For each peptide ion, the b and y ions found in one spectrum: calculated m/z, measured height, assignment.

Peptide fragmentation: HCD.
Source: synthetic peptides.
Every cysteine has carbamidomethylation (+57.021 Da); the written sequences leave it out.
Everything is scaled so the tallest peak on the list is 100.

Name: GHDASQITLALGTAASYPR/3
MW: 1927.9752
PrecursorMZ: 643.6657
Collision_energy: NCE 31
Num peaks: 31
175.12 100 y1
195.09 23 b2
272.17 46 y2
297.16 4 y5++
298.62 5 b6++
355.17 24 b7++
381.15 2 b4
405.69 20 b8++
411.71 2 y8++
435.24 6 y3
462.23 7 b9++
522.27 27 y4
554.29 2 b11++
560.31 8 y11++
593.30 17 y5
596.24 7 b6
664.34 25 y6
709.33 24 b7
765.39 17 y7
810.37 6 b8
810.44 7 y16++
822.41 85 y8
829.41 11 b17++
923.46 11 b9
935.49 23 y9
936.48 4 y18++
994.50 22 b10
1006.53 8 y10
1107.58 6 b11
1164.60 8 b12
1220.66 1 y12

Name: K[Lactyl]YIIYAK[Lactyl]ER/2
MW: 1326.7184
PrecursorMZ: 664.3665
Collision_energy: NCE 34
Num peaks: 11
175.12 15 y1
304.16 3 y2
364.19 48 b2
477.27 35 b3
504.28 7 y3
575.31 20 y4
590.35 2 b4
738.38 69 y5
851.46 87 y6
964.55 100 y7
1127.61 29 y8

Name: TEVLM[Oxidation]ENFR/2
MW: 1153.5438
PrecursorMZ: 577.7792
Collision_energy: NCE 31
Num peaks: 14
175.12 93 y1
231.10 100 b2
322.19 22 y2
330.17 38 b3
356.66 3 y5++
413.20 5 y6++
436.23 17 y3
462.73 7 y7++
565.27 13 y4
712.31 57 y5
825.39 56 y6
833.37 3 b7
924.46 32 y7
1053.50 6 y8

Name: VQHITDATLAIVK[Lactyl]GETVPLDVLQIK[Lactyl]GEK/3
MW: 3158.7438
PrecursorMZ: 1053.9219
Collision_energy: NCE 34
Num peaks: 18
147.11 16 y1
228.13 12 b2
365.19 11 b3
478.28 6 b4
525.78 8 b10++
533.29 20 y4
646.38 15 y5
765.39 17 b7
774.44 8 y6
866.44 17 b8
887.52 14 y7
979.52 15 b9
1050.56 42 b10
1101.61 8 y9
1163.64 28 b11
1262.71 27 b12
1311.75 100 y11
1697.93 8 y15

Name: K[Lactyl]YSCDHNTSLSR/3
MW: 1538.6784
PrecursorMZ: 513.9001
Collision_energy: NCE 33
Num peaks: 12
175.12 35 y1
262.15 13 y2
364.19 18 b2
375.24 13 y3
407.71 56 y7++
451.22 12 b3
462.27 32 y4
465.23 19 y8++
563.31 48 y5
677.36 100 y6
814.42 38 y7
929.44 33 y8

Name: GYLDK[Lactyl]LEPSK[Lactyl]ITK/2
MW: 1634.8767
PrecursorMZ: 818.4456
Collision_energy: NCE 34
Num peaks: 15
147.11 10 y1
221.09 26 b2
248.16 10 y2
334.18 8 b3
361.24 10 y3
449.20 6 b4
561.36 6 y4
648.39 6 y5
649.32 9 b5
745.45 100 y6
874.49 47 y7
987.57 47 y8
1187.69 11 y9
1302.72 28 y10
1415.80 3 y11

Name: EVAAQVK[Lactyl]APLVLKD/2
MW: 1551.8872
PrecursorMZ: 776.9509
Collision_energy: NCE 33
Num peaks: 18
229.12 52 b2
262.14 57 y2
300.16 44 b3
371.19 15 b4
375.22 41 y3
474.29 19 y4
499.25 16 b5
527.83 3 y9++
598.32 8 b6
684.43 100 y6
755.47 65 y7
798.44 7 b7
869.47 6 b8
955.58 78 y8
1054.65 67 y9
1182.71 31 y10
1253.75 25 y11
1324.78 29 y12

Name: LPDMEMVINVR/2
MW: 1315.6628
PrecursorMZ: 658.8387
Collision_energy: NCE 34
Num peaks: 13
175.12 44 y1
211.14 23 b2
274.19 4 y2
326.17 26 b3
388.23 14 y3
501.31 35 y4
600.38 35 y5
602.30 33 y10++
731.42 65 y6
860.47 73 y7
991.51 60 y8
1106.53 100 y9
1203.59 24 y10

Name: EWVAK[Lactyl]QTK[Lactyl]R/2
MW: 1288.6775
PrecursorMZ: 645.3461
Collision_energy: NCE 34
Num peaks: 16
175.12 16 y1
316.13 26 b2
375.24 7 y2
402.73 5 y5++
407.71 1 b6++
415.20 5 b3
438.25 2 y6++
458.23 1 b7++
476.28 18 y3
486.23 1 b4
487.79 1 y7++
604.34 44 y4
804.46 41 y5
875.49 100 y6
974.56 55 y7
1115.57 1 b8